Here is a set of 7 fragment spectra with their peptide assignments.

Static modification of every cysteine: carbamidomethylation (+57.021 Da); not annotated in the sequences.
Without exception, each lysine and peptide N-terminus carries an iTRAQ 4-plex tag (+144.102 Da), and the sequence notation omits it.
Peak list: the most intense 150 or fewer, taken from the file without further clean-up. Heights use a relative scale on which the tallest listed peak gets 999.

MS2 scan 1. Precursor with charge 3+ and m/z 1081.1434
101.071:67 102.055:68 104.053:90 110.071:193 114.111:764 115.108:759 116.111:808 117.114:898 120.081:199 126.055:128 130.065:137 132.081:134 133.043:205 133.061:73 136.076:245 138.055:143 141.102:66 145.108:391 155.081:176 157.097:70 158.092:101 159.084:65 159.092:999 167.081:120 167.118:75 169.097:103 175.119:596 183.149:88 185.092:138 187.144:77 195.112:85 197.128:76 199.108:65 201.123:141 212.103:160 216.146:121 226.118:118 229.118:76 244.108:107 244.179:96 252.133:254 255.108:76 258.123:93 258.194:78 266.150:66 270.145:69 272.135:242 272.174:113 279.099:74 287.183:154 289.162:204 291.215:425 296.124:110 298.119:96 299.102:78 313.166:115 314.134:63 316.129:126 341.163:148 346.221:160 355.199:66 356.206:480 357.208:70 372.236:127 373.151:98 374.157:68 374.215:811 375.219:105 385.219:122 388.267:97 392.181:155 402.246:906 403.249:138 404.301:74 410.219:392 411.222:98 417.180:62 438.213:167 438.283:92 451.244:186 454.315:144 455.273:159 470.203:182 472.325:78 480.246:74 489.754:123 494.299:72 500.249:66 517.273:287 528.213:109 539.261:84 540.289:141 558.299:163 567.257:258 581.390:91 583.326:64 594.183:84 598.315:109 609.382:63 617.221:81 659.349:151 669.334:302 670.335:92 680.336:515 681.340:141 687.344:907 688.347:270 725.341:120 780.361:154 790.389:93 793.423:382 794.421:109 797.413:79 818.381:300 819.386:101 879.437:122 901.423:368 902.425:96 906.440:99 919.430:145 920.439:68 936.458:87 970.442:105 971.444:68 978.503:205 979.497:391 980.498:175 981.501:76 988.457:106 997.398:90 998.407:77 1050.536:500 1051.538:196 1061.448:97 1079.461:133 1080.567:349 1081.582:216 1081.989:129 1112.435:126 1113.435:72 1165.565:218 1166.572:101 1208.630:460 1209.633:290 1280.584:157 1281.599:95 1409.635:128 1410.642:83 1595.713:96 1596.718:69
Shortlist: {"AASPSEMTCPPGWEWEDDAWIYDINR selected as M+1": "99%"}
Explained intensity: 69%; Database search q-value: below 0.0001; Order not shown by the fragments: P4-S5, P10-E14
Peak annotations: 175.119 y1; 289.162 y2; 402.246 y3; 517.273 y4; 680.336 y5; 793.423 y6; 979.497 y7; 1050.536 y8; 1165.565 y9; 1280.584 y10; 1409.635 y11; 1595.713 y12; 216.146 b1; 287.183 b2; 374.215 b3; 558.299 b5; 687.344 b6; 818.381 b7; 919.430 b8; 1079.461 b9; 158.092 y1-NH3; 272.135 y2-NH3; 385.219 y3-NH3; 500.249 y4-NH3; 356.206 b3-H2O; 540.289 b5-H2O; 669.334 b6-H2O; 901.423 b8-H2O; 1061.448 b9-H2O; 346.221 a3; 659.349 a6; 790.389 a7; 155.081 int. PG; 157.097 int. SP-CO; 167.081 int. SP-H2O; 167.118 int. PP-CO; 185.092 int. SP; 195.112 int. PP; 201.123 int. DI-CO; 229.118 int. DI; 244.108 int. GW; 252.133 int. PPG; 258.123 int. AW; 279.099 int. YD; 296.124 int. PSE-H2O; 298.119 int. WE-H2O; 314.134 int. PSE; 316.129 int. WE; 341.163 int. PGW; 373.151 int. GWE; 392.181 int. IYD; 438.213 int. PPGW; 470.203 int. PGWE; 567.257 int. PPGWE; 102.055 imm(E); 104.053 imm(M); 133.043 imm(C(cam)); 136.076 imm(Y); 159.092 imm(W); 145.108 whole tag; 114.111 tag reporter; 115.108 tag reporter; 116.111 tag reporter; 117.114 tag reporter; 357.208 b3-H2O M+1; 375.219 b3 M+1; 403.249 y3 M+1; 670.335 b6-H2O M+1; 681.340 y5 M+1; 688.347 b6 M+1; 794.421 y6 M+1; 819.386 b7 M+1; 902.425 b8-H2O M+1; 920.439 b8 M+1; 980.498 y7 M+1; 981.501 y7 M+2; 1051.538 y8 M+1; 1166.572 y9 M+1; 1410.642 y11 M+1; 1596.718 y12 M+1

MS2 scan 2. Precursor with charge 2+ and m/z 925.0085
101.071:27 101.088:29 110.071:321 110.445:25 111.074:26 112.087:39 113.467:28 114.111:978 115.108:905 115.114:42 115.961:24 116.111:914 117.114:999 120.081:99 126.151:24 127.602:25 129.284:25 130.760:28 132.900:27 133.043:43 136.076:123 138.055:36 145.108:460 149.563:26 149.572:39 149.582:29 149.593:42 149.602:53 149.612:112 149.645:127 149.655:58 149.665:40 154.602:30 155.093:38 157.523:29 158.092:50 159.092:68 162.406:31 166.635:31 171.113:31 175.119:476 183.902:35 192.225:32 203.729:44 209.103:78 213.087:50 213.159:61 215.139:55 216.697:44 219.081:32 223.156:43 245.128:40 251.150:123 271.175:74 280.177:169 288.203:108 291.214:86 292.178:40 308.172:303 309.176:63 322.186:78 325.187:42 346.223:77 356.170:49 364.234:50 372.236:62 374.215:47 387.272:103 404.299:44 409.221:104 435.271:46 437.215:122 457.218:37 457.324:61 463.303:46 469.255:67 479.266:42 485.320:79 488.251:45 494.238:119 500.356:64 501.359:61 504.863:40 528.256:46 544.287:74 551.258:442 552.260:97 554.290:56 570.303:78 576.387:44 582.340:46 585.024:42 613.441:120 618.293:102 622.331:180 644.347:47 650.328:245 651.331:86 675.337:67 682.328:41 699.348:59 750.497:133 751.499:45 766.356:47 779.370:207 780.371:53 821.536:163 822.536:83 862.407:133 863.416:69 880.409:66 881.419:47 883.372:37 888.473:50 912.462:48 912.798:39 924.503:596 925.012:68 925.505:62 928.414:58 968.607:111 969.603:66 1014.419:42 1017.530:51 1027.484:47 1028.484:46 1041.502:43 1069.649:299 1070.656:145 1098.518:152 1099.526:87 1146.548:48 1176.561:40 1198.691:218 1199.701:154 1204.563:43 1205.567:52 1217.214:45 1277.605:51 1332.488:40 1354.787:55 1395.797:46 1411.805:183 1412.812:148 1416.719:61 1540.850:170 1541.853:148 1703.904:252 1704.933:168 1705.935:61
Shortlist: {"YEGGVETFAHLIVLR selected as M+1": "99%"}
Explained intensity: 71%; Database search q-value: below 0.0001; Order not shown by the fragments: none
Peak annotations: 175.119 y1; 288.203 y2; 387.272 y3; 500.356 y4; 613.441 y5; 750.497 y6; 821.536 y7; 968.607 y8; 1069.649 y9; 1198.691 y10; 1354.787 y12; 1411.805 y13; 1540.850 y14; 308.172 b1; 437.215 b2; 494.238 b3; 551.258 b4; 650.328 b5; 779.370 b6; 880.409 b7; 1027.484 b8; 1098.518 b9; 618.293 b10++; 158.092 y1-NH3; 271.175 y2-NH3; 862.407 b7-H2O; 280.177 a1; 409.221 a2; 622.331 a5; 209.103 int. AH; 213.159 int. IV; 223.156 int. HL-CO; 251.150 int. HL; 322.186 int. AHL; 356.170 int. FAH; 364.234 int. HLI; 435.271 int. AHLI; 457.218 int. TFAH; 463.303 int. HLIV; 469.255 int. FAHL; 110.071 imm(H); 112.087 imm(R-NH3); 120.081 imm(F); 136.076 imm(Y); 145.108 whole tag; 114.111 tag reporter; 115.108 tag reporter; 115.114 tag reporter; 116.111 tag reporter; 117.114 tag reporter; 111.074 imm(H) M+1; 309.176 b1 M+1; 501.359 y4 M+1; 552.260 b4 M+1; 651.331 b5 M+1; 751.499 y6 M+1; 780.371 b6 M+1; 822.536 y7 M+1; 863.416 b7-H2O M+1; 881.419 b7 M+1; 969.603 y8 M+1; 1028.484 b8 M+1; 1070.656 y9 M+1; 1099.526 b9 M+1; 1199.701 y10 M+1; 1412.812 y13 M+1; 1541.853 y14 M+1

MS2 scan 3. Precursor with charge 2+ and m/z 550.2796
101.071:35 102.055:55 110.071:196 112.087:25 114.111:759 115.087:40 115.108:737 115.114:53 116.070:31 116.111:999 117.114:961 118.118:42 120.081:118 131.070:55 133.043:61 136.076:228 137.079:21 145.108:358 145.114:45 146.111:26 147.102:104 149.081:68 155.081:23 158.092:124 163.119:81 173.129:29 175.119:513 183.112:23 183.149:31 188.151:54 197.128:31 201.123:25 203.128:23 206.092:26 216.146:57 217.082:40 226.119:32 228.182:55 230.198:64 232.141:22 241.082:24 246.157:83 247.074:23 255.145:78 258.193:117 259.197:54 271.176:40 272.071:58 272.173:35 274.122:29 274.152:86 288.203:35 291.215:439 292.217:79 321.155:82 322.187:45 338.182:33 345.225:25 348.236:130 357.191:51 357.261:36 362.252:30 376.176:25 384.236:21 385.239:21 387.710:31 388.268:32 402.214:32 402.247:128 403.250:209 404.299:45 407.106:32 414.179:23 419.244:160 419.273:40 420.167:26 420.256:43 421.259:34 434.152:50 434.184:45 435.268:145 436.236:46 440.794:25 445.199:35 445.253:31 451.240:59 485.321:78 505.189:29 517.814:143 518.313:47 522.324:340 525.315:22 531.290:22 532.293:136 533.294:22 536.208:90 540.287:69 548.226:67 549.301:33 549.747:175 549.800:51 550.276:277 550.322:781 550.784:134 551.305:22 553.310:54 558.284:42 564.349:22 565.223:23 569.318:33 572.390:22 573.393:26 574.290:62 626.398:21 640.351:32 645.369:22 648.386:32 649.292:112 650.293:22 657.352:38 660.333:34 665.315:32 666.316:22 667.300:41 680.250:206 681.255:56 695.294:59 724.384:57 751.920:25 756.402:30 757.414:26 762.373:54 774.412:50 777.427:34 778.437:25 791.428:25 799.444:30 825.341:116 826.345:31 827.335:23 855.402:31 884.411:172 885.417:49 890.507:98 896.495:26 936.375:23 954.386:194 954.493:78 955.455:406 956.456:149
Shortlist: {"ACCLLYR": "98%"}
Explained intensity: 41%; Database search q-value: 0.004; Specificity: one end was not made by the enzyme; Order not shown by the fragments: none
Peak annotations: 175.119 y1; 338.182 y2; 564.349 y4; 724.384 y5; 884.411 y6; 216.146 b1; 376.176 b2; 536.208 b3; 649.292 b4; 762.373 b5; 158.092 y1-NH3; 321.155 y2-NH3; 188.151 a1; 550.276 prec++; 112.087 imm(R-NH3); 133.043 imm(C(cam)); 136.076 imm(Y); 145.108 whole tag; 114.111 tag reporter; 115.108 tag reporter; 115.114 tag reporter; 116.111 tag reporter; 117.114 tag reporter; 118.118 tag reporter M+1; 137.079 imm(Y) M+1; 146.111 whole tag M+1; 650.293 b4 M+1; 885.417 y6 M+1

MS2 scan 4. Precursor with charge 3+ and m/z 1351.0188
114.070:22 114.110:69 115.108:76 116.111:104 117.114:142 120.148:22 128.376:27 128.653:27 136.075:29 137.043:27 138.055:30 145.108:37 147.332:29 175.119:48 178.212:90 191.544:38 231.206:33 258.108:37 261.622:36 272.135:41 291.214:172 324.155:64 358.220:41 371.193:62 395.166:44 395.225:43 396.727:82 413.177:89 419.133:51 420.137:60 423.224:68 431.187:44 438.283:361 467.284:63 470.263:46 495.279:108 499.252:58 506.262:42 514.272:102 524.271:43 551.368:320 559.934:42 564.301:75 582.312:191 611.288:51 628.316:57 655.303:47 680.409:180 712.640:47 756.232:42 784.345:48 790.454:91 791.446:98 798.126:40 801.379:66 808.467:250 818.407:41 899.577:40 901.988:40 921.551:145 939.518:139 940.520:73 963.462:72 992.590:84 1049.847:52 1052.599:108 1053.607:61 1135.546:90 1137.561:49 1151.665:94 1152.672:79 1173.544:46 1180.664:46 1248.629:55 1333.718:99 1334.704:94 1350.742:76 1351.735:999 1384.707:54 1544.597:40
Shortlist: {"NVHSPLFLVFPPEVTTQEYQTTELTATAYNPQNR selected as M+1": "90%"}
Explained intensity: 33%; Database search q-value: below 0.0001; Order not shown by the fragments: N1-V2, P5-L6, F10-E23, T25-A26, T27-Y29, P31-N33
Peak annotations: 175.119 y1; 514.272 y4; 628.316 y5; 963.462 y8; 1135.546 y10; 1248.629 y11; 358.220 b2; 495.279 b3; 582.312 b4; 396.727 b6++; 939.518 b7; 470.263 b7++; 1052.599 b8; 1151.665 b9; 272.135 y2-NH3; 611.288 y5-NH3; 564.301 b4-H2O; 467.284 a3; 324.155 int. PPE; 423.224 int. PPEV; 524.271 int. PPEVT; 136.075 imm(Y); 145.108 whole tag; 114.110 tag reporter; 115.108 tag reporter; 116.111 tag reporter; 117.114 tag reporter; 940.520 b7 M+1; 1053.607 b8 M+1; 1152.672 b9 M+1

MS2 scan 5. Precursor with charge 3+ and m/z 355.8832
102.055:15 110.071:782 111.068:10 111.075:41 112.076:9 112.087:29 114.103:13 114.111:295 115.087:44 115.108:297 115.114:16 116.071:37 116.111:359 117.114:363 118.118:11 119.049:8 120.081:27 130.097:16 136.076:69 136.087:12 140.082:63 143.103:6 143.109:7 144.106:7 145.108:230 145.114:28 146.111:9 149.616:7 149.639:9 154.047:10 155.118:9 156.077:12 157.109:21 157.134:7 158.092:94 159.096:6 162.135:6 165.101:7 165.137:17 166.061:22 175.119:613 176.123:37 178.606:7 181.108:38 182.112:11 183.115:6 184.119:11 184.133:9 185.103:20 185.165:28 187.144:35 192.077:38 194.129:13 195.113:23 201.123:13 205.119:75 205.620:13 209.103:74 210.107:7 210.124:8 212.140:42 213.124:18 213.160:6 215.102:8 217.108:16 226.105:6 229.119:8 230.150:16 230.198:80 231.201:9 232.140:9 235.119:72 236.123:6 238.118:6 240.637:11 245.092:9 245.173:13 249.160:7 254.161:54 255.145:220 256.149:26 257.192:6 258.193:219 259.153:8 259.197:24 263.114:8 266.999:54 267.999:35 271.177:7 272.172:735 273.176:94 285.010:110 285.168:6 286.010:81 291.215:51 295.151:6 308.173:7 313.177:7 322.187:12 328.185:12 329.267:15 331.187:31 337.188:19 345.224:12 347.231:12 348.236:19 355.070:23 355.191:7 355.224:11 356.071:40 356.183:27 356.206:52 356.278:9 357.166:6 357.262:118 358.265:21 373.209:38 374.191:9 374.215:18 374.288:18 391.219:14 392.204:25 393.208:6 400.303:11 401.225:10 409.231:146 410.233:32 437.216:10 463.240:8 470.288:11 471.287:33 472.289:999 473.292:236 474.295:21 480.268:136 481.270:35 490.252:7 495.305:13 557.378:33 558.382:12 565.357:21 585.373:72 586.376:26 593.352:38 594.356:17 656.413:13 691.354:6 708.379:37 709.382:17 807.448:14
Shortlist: {"IVDLAHPR selected as M+1": "99%"}
Explained intensity: 80%; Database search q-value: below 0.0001; Order not shown by the fragments: none
Peak annotations: 175.119 y1; 272.172 y2; 409.231 y3; 205.119 y3++; 480.268 y4; 240.637 y4++; 593.352 y5; 708.379 y6; 807.448 y7; 258.193 b1; 472.289 b3; 585.373 b4; 656.413 b5; 157.109 y1-H2O; 158.092 y1-NH3; 254.161 y2-H2O; 255.145 y2-NH3; 391.219 y3-H2O; 392.204 y3-NH3; 463.240 y4-NH3; 691.354 y6-NH3; 230.198 a1; 329.267 a2; 557.378 a4; 181.108 int. AH-CO; 201.123 int. DL-CO; 209.103 int. AH; 215.102 int. VD; 229.119 int. DL; 235.119 int. HP; 322.187 int. LAH; 328.185 int. VDL; 437.216 int. DLAH; 110.071 imm(H); 112.087 imm(R-NH3); 145.108 whole tag; 114.103 tag reporter; 114.111 tag reporter; 115.108 tag reporter; 115.114 tag reporter; 116.111 tag reporter; 117.114 tag reporter; 111.075 imm(H) M+1; 118.118 tag reporter M+1; 146.111 whole tag M+1; 159.096 y1-NH3 M+1; 176.123 y1 M+1; 182.112 int. AH-CO M+1; 205.620 y3++ M+1; 210.107 int. AH M+1; 231.201 a1 M+1; 236.123 int. HP M+1; 256.149 y2-NH3 M+1; 259.197 b1 M+1; 273.176 y2 M+1; 393.208 y3-NH3 M+1; 410.233 y3 M+1; 473.292 b3 M+1; 474.295 b3 M+2; 481.270 y4 M+1; 558.382 a4 M+1; 586.376 b4 M+1; 594.356 y5 M+1; 709.382 y6 M+1

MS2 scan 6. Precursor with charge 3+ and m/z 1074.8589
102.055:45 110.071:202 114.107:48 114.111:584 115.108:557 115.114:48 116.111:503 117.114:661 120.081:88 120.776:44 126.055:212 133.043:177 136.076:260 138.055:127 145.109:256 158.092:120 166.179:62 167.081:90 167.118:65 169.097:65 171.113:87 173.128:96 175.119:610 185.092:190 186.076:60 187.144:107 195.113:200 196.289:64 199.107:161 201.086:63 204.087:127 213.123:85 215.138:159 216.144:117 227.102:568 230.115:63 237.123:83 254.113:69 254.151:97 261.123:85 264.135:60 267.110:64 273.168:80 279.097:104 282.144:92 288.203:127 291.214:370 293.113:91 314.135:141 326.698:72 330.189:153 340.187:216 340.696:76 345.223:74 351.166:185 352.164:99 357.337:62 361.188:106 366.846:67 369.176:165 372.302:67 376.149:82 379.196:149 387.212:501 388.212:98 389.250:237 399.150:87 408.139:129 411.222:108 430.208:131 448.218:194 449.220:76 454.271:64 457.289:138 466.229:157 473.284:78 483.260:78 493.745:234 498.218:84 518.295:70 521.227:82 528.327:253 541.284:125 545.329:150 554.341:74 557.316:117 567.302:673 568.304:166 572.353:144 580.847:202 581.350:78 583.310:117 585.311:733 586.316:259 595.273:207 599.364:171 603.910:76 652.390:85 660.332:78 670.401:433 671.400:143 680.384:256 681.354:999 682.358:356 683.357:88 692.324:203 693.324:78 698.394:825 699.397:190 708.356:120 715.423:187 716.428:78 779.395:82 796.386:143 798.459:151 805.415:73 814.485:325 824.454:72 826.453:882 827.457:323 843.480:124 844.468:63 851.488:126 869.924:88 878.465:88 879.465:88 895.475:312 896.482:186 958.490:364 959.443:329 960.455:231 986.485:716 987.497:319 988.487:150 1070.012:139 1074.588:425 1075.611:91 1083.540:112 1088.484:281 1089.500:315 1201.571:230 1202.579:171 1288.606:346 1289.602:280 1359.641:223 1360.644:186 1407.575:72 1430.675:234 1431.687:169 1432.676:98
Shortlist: {"AGGGPTLQCPPPSSPEIAASLEYDYETIR selected as M+2": "99%"}
Explained intensity: 68%; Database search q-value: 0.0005; Order not shown by the fragments: P5-T6, P11-I17
Peak annotations: 175.119 y1; 288.203 y2; 389.250 y3; 518.295 y4; 681.354 y5; 796.386 y6; 959.443 y7; 1088.484 y8; 1201.571 y9; 1288.606 y10; 1359.641 y11; 1430.675 y12; 216.144 b1; 273.168 b2; 330.189 b3; 387.212 b4; 585.311 b6; 698.394 b7; 826.453 b8; 986.485 b9; 1083.540 b10; 158.092 y1-NH3; 567.302 b6-H2O; 680.384 b7-H2O; 557.316 a6; 670.401 a7; 798.459 a8; 958.490 a9; 167.081 int. PS-H2O; 167.118 int. PP-CO; 171.113 int. PT-CO; 185.092 int. PS; 187.144 int. TL-CO; 195.113 int. PP; 199.107 int. PT; 215.138 int. TL; 227.102 int. PE; 230.115 int. AAS; 264.135 int. PPS-H2O; 279.097 int. YD; 282.144 int. PPS; 293.113 int. EY; 314.135 int. SPE; 340.187 int. PEI; 369.176 int. PPSS; 379.196 int. PPPS; 408.139 int. EYD; 411.222 int. PEIA; 466.229 int. PPPSS; 498.218 int. PSSPE; 521.227 int. LEYD; 595.273 int. PPSSPE; 102.055 imm(E); 133.043 imm(C(cam)); 136.076 imm(Y); 145.109 whole tag; 114.107 tag reporter; 114.111 tag reporter; 115.108 tag reporter; 115.114 tag reporter; 116.111 tag reporter; 117.114 tag reporter; 388.212 b4 M+1; 568.304 b6-H2O M+1; 586.316 b6 M+1; 671.400 a7 M+1; 682.358 y5 M+1; 683.357 y5 M+2; 699.397 b7 M+1; 827.457 b8 M+1; 960.455 y7 M+1; 987.497 b9 M+1; 1202.579 y9 M+1; 1289.602 y10 M+1; 1360.644 y11 M+1; 1431.687 y12 M+1

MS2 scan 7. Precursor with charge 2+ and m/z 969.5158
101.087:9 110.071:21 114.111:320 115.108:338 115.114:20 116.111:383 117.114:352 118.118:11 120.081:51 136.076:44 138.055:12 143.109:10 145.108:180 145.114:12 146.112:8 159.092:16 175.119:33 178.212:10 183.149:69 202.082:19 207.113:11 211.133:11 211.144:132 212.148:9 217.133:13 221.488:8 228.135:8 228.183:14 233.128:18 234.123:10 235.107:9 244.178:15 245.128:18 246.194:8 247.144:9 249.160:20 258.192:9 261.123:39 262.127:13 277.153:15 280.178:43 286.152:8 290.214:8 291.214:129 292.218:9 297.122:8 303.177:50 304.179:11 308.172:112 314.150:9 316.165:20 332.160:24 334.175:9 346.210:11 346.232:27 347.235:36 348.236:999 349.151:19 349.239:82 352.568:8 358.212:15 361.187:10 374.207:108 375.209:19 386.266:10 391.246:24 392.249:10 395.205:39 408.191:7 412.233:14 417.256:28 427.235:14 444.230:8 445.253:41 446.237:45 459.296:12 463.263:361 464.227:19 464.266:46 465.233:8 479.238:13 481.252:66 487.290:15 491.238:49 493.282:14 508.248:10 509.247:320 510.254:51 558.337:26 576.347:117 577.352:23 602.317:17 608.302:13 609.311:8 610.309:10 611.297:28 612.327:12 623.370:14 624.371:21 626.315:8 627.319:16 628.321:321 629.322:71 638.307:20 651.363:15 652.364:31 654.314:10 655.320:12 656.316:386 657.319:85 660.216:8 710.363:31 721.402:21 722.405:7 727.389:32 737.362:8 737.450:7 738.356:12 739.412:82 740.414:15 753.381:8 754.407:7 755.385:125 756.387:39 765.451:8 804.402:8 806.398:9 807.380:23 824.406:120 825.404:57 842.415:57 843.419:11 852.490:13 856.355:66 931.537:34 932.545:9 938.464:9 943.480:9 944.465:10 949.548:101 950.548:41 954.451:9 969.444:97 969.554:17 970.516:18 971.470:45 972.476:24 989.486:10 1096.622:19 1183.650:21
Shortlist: {"YSNFVSFPLYLN[+0.9840]GK": "99%"}
Explained intensity: 84%; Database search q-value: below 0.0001; Order not shown by the fragments: none
Peak annotations: 291.214 y1; 348.236 y2; 463.263 y3; 576.347 y4; 739.412 y5; 852.490 y6; 949.548 y7; 1096.622 y8; 1183.650 y9; 308.172 b1; 395.205 b2; 509.247 b3; 656.316 b4; 755.385 b5; 842.415 b6; 989.486 b7; 445.253 y3-H2O; 446.237 y3-NH3; 558.337 y4-H2O; 491.238 b3-H2O; 638.307 b4-H2O; 738.356 b5-NH3; 824.406 b6-H2O; 971.470 b7-H2O; 280.178 a1; 481.252 a3; 628.321 a4; 727.389 a5; 183.149 int. PL-CO; 202.082 int. SN; 207.113 int. SF-CO; 211.144 int. PL; 217.133 int. FP-CO; 235.107 int. SF; 245.128 int. FP; 247.144 int. FV; 249.160 int. LY-CO; 277.153 int. LY; 314.150 int. SFP-H2O; 316.165 int. FVS-H2O; 332.160 int. SFP; 334.175 int. FVS; 349.151 int. SNF; 358.212 int. FPL; 361.187 int. NFV; 374.207 int. PLY; 487.290 int. PLYL; 602.317 int. PLYLN[+0.9840]; 120.081 imm(F); 136.076 imm(Y); 145.108 whole tag; 114.111 tag reporter; 115.108 tag reporter; 115.114 tag reporter; 116.111 tag reporter; 117.114 tag reporter; 118.118 tag reporter M+1; 146.112 whole tag M+1; 212.148 int. PL M+1; 292.218 y1 M+1; 349.239 y2 M+1; 375.209 int. PLY M+1; 464.266 y3 M+1; 510.254 b3 M+1; 577.352 y4 M+1; 629.322 a4 M+1; 657.319 b4 M+1; 740.414 y5 M+1; 756.387 b5 M+1; 825.404 b6-H2O M+1; 843.419 b6 M+1; 950.548 y7 M+1; 972.476 b7-H2O M+1

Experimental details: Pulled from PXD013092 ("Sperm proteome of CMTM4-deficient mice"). The biological source of the sample is Mus musculus. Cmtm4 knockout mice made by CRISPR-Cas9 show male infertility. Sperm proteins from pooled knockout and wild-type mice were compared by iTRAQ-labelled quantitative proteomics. Conditions of this sample: material: sperm; itraq mix: Cmtm4 knockout and wild type. Proteins were subjected to digestion with trypsin. The instrument was Q Exactive.